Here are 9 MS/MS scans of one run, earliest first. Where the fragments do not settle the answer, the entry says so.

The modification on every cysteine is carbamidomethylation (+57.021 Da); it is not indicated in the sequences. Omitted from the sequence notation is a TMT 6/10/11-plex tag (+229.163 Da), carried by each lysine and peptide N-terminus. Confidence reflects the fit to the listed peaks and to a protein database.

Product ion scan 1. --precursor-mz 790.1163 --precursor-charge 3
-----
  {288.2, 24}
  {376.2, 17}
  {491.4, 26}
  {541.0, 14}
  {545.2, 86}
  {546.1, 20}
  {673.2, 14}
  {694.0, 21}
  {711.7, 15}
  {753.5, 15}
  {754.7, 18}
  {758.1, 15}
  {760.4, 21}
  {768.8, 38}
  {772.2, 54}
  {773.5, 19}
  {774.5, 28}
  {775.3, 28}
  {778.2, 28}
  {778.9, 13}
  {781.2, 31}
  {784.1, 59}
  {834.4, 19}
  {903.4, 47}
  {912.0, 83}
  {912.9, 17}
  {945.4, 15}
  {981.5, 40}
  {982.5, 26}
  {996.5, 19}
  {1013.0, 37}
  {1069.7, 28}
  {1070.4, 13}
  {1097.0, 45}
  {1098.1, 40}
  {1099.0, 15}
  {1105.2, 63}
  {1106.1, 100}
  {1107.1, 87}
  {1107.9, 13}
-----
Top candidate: LSDQSANNNNVFTKK selected as M+1
Estimated confidence: 0.99
Modified residues: only the fixed ones | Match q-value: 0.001
Annotated peaks: 376.2 [y1], 491.4 [y4^2+], 541.0 [y5^2+], 545.2 [b3], 546.1 [b3 iso1], 673.2 [b4], 694.0 [b11^2+], 711.7 [y8^2+], 760.4 [b5], 768.8 [y9^2+], 834.4 [y3], 912.0 [y12^2+], 945.4 [b7], 981.5 [y4], 982.5 [y4 iso1], 996.5 [b14^2+], 1013.0 [y14^2+]

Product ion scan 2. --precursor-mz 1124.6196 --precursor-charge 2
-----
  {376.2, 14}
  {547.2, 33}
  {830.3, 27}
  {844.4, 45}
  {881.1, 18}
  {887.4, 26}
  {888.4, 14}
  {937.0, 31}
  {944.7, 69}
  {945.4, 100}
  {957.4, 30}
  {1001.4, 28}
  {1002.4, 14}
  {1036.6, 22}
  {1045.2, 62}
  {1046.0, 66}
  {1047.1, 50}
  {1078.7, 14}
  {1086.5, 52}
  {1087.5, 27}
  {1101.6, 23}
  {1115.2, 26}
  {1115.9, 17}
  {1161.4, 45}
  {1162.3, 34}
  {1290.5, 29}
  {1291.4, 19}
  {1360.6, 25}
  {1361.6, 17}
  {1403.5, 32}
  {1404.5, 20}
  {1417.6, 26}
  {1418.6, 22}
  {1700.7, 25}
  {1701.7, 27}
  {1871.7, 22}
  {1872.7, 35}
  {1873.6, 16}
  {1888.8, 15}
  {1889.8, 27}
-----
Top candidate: EGAKLECGGGPWGNK selected as M+1
Estimated confidence: 0.99
Modified residues: only the fixed ones | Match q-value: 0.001
Annotated peaks: 376.2 [y1], 547.2 [y3], 830.3 [y5], 844.4 [b4], 881.1 [y12^2+], 887.4 [y6], 888.4 [y6 iso1], 945.4 [y14^2+], 957.4 [b5], 1001.4 [y8], 1002.4 [y8 iso1], 1086.5 [b6], 1087.5 [b6 iso1], 1115.2 [p-H2O^2+], 1115.9 [p-NH3^2+], 1161.4 [y9], 1162.3 [y9 iso1], 1290.5 [y10], 1291.4 [y10 iso1], 1360.6 [b9], 1361.6 [b9 iso1], 1403.5 [y11], 1404.5 [y11 iso1], 1417.6 [b10], 1418.6 [b10 iso1], 1700.7 [b12], 1701.7 [b12 iso1], 1871.7 [b14], 1888.8 [y14]

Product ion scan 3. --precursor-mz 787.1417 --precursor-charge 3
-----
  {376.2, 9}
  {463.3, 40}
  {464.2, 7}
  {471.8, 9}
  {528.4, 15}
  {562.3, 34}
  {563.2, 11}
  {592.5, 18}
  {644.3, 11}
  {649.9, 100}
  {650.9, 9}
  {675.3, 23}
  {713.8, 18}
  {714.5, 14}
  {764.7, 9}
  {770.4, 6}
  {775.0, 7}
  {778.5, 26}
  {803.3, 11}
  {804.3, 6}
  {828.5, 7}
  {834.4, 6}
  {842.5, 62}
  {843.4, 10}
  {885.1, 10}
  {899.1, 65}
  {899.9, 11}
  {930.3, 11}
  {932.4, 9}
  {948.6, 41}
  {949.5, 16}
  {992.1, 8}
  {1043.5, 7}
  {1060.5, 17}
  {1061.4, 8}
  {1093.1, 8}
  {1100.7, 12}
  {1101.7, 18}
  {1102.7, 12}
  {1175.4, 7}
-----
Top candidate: LKNQIQDQEQLVSK selected as M+1
Estimated confidence: 0.99
Modified residues: only the fixed ones | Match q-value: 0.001
Annotated peaks: 376.2 [y1], 463.3 [y2], 464.2 [y2 iso1], 471.8 [b4^2+], 528.4 [b5^2+], 562.3 [y3], 563.2 [y3 iso1], 592.5 [b6^2+], 649.9 [b7^2+], 675.3 [y4], 713.8 [b8^2+], 778.5 [b9^2+], 803.3 [y5], 804.3 [y5 iso1], 842.5 [b10^2+], 899.1 [b11^2+], 932.4 [y6], 948.6 [b12^2+], 992.1 [b13^2+], 1043.5 [y7-NH3], 1060.5 [y7], 1061.4 [y7 iso1], 1175.4 [y8]

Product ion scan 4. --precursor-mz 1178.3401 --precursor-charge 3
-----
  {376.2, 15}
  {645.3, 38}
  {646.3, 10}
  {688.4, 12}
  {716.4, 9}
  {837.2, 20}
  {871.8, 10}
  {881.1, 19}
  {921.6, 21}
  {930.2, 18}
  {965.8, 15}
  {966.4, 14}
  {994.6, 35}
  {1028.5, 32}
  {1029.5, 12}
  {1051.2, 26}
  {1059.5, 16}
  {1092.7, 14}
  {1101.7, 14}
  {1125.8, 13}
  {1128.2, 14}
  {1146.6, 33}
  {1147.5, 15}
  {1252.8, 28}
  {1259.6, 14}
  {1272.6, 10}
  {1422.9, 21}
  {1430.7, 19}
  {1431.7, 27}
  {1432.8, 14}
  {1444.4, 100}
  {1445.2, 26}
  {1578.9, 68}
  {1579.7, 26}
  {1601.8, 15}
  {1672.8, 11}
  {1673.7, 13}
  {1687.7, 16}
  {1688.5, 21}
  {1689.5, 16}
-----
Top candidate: TKPQDMISAGGESVAGITAISGKPGDK selected as M+1
Estimated confidence: 0.99
Modified residues: only the fixed ones | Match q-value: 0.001
Annotated peaks: 376.2 [y1], 645.3 [y4], 646.3 [y4 iso1], 688.4 [b2], 716.4 [y10^2+ or b9^2+], 837.2 [y13^2+ or b12^2+], 871.8 [b13-H2O^2+], 881.1 [b13^2+], 921.6 [b14-H2O^2+ or y15-NH3^2+], 930.2 [y15^2+ or b14^2+], 965.8 [b15^2+], 994.6 [y16^2+ or b16^2+], 1028.5 [b5], 1029.5 [b5 iso1], 1051.2 [b17^2+], 1059.5 [y6], 1092.7 [b18-H2O^2+], 1101.7 [b18^2+], 1128.2 [b19-H2O^2+], 1146.6 [y7], 1147.5 [y7 iso1], 1252.8 [y22^2+], 1259.6 [y8], 1272.6 [b7], 1422.9 [y25^2+], 1430.7 [b9], 1431.7 [y10], 1432.8 [y10 iso1], 1444.4 [b23^2+], 1578.9 [b26^2+], 1601.8 [y12 or y26^2+], 1672.8 [y13], 1673.7 [b12]

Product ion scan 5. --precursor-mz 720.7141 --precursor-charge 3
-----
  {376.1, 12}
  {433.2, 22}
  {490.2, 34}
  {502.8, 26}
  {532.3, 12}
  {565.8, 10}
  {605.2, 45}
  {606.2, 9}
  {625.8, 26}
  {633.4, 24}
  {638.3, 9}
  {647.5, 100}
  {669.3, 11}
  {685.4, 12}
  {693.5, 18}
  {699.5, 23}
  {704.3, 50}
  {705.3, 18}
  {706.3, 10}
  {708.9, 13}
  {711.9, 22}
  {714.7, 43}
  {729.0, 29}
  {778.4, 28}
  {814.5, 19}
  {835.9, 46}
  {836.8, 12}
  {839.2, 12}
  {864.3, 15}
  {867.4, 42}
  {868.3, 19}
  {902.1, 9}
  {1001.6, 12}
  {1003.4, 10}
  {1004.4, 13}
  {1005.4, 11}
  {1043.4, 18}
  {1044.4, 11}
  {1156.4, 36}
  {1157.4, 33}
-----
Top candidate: EVW(+31.99)YFGLHYVDNK
Estimated confidence: 0.85
Modified residues: dioxidation on W3 | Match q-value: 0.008
Annotated peaks: 376.1 [y1], 490.2 [y2], 502.8 [y6^2+], 605.2 [y3], 606.2 [y3 iso1], 638.3 [b8-H2O^2+], 647.5 [b8^2+], 704.3 [y4], 705.3 [y4 iso1], 714.7 [p-H2O^3+], 729.0 [b9^2+], 778.4 [b10^2+], 835.9 [b11^2+], 839.2 [b4], 867.4 [y5], 868.3 [y5 iso1], 1004.4 [y6], 1043.4 [b6], 1044.4 [b6 iso1], 1156.4 [b7], 1157.4 [b7 iso1]

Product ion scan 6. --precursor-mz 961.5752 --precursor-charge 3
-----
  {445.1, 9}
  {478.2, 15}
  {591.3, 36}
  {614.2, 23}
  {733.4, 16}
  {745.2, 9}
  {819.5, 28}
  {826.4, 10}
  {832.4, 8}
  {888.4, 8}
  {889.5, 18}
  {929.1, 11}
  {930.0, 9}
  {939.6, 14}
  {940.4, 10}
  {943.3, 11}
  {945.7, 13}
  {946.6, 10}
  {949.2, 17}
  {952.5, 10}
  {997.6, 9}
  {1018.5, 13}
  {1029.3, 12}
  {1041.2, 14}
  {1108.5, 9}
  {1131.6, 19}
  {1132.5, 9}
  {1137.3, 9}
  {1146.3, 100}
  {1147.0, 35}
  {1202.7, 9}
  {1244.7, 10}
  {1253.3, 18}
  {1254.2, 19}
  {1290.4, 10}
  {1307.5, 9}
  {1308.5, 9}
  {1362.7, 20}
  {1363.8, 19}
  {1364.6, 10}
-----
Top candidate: FTIPLSGYGGTSNLILEGVKK selected as M+1
Estimated confidence: 0.99
Modified residues: only the fixed ones | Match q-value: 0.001
Annotated peaks: 478.2 [b2], 591.3 [b3], 733.4 [y2], 819.5 [b14^2+], 832.4 [y3], 888.4 [b6], 889.5 [y4], 997.6 [y15^2+], 1018.5 [y5], 1041.2 [y16^2+], 1108.5 [b8], 1131.6 [y6], 1132.5 [y6 iso1], 1146.3 [y18^2+], 1202.7 [y19^2+], 1244.7 [y7], 1253.3 [y20^2+], 1254.2 [b20^2+]

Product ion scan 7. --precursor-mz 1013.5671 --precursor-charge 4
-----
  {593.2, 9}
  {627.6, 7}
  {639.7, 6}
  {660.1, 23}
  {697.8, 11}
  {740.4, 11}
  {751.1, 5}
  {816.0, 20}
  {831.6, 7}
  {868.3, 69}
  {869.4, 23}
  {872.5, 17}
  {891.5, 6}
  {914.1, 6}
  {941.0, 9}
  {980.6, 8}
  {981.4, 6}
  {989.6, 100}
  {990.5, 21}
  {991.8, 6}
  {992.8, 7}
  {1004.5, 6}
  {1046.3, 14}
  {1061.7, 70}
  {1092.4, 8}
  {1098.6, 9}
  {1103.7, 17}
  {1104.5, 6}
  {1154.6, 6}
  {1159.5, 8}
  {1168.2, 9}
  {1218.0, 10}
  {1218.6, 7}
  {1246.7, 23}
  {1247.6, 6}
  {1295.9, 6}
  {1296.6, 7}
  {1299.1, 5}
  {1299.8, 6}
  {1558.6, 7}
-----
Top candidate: SIYFQPPSFYVSAQDLPHIENGGVAVLTGKK selected as M+1
Estimated confidence: 0.98
Modified residues: only the fixed ones | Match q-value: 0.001
Annotated peaks: 593.2 [b3], 660.1 [y15^3+], 697.8 [y16^3+], 740.4 [b4], 816.0 [y12^2+], 831.6 [y20^3+], 868.3 [b5], 869.4 [b5 iso1], 872.5 [y13^2+], 891.5 [y4], 941.0 [y14^2+], 980.6 [b15^2+ or y15-H2O^2+], 989.6 [y15^2+], 1004.5 [y5], 1046.3 [y16^2+], 1061.7 [y26^3+], 1103.7 [y6], 1104.5 [y6 iso1], 1168.2 [y18^2+], 1246.7 [y20^2+], 1296.6 [b9], 1558.6 [b11]

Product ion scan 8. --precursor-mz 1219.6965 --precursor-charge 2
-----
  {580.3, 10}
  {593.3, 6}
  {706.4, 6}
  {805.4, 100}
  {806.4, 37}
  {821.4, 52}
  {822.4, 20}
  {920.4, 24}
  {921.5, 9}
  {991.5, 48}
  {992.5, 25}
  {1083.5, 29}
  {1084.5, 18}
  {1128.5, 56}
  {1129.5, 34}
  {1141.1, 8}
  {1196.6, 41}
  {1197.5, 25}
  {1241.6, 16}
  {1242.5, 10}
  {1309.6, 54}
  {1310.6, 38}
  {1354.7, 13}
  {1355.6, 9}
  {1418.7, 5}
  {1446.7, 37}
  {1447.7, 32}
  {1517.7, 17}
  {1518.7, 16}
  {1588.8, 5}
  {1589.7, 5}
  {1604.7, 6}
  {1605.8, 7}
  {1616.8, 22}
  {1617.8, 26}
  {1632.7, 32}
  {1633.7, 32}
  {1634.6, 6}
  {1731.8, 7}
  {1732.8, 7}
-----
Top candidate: LSYLDVYLIHWPQGFK selected as M+1
Estimated confidence: 0.99
Modified residues: only the fixed ones | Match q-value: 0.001
Annotated peaks: 580.3 [y3], 593.3 [b3], 706.4 [b4], 805.4 [y5], 806.4 [y5 iso1], 821.4 [b5], 822.4 [b5 iso1], 920.4 [b6], 921.5 [b6 iso1], 991.5 [y6], 992.5 [y6 iso1], 1083.5 [b7], 1084.5 [b7 iso1], 1128.5 [y7], 1129.5 [y7 iso1], 1196.6 [b8], 1197.5 [b8 iso1], 1241.6 [y8], 1242.5 [y8 iso1], 1309.6 [b9], 1310.6 [b9 iso1], 1354.7 [y9], 1355.6 [y9 iso1], 1418.7 [a10], 1446.7 [b10], 1447.7 [b10 iso1], 1517.7 [y10], 1518.7 [y10 iso1], 1604.7 [a11], 1616.8 [y11], 1617.8 [y11 iso1], 1632.7 [b11], 1633.7 [b11 iso1], 1731.8 [y12], 1732.8 [y12 iso1]

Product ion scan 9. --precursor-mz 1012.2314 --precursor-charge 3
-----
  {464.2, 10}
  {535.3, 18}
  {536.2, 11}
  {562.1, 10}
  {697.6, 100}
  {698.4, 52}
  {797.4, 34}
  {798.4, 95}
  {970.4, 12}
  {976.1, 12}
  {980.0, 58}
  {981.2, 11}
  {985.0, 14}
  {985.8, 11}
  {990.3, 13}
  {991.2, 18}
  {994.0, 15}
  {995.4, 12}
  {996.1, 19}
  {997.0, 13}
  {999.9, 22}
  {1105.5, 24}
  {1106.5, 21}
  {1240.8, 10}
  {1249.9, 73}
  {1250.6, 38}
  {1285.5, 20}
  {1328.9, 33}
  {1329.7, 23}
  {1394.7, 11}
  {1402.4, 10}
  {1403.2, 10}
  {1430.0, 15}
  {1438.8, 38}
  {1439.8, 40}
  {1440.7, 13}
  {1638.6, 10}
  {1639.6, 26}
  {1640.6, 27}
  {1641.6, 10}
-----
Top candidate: FSAPPNSLVSFFDASLPGTLPVLNRR selected as M+3
Estimated confidence: 0.25
Other possibilities: FSAPPNSLVSFFDASLPGTLPVLN(+0.98)RR selected as M+2 [0.25]; FSAPPN(+0.98)SLVSFFDASLPGTLPVLNRR selected as M+2 [0.05]
Annotated peaks (top candidate): 464.2 [b2], 535.3 [b3], 562.1 [y10^2+], 697.6 [y13^2+], 995.4 [y18^2+ or b17-H2O^2+]

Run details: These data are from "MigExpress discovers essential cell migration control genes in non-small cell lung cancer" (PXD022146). Organism: Homo sapiens. Sample conditions: material: cultured cells (cell lysate); medium: RPMI with 10% FBS. Proteolysis was carried out with trypsin. Precursors were fragmented using CID; instrument: Orbitrap Fusion Lumos. Fragment m/z values are accurate only to about 0.5.